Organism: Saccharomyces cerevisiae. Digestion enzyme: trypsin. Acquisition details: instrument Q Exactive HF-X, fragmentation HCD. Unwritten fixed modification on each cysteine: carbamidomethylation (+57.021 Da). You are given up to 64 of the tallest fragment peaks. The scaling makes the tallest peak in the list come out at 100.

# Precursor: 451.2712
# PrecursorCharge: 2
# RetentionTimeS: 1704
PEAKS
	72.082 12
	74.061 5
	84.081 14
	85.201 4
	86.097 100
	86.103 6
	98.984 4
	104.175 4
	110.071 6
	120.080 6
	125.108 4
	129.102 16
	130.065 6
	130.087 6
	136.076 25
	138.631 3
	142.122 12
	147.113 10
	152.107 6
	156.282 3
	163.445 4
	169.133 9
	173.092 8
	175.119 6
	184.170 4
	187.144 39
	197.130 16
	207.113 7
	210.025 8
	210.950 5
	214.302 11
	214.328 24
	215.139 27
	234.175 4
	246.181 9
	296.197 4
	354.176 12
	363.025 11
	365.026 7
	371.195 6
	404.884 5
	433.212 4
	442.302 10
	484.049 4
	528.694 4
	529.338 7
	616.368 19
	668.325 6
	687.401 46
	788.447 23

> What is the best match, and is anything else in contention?
LTASSPVVK
Match confidence: 99%
Other contenders: none in contention

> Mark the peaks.
147.113 y1, 246.181 y2, 442.302 y4, 529.338 y5, 616.368 y6, 687.401 y7, 788.447 y8, 215.139 b2, 129.102 y1-H2O, 130.087 y1-NH3, 197.130 b2-H2O, 187.144 a2, 173.092 int(TA), 296.197 int(PVV), 72.082 immonium V, 74.061 immonium T, 84.081 immonium K-NH3, 86.097 immonium L/I

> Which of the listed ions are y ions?
y1, y2, y4, y5, y6, y7 and y8.

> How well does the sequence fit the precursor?
Taking 451.2713 as the calculated m/z, the error equals -0.2 ppm.

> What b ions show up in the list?
b2.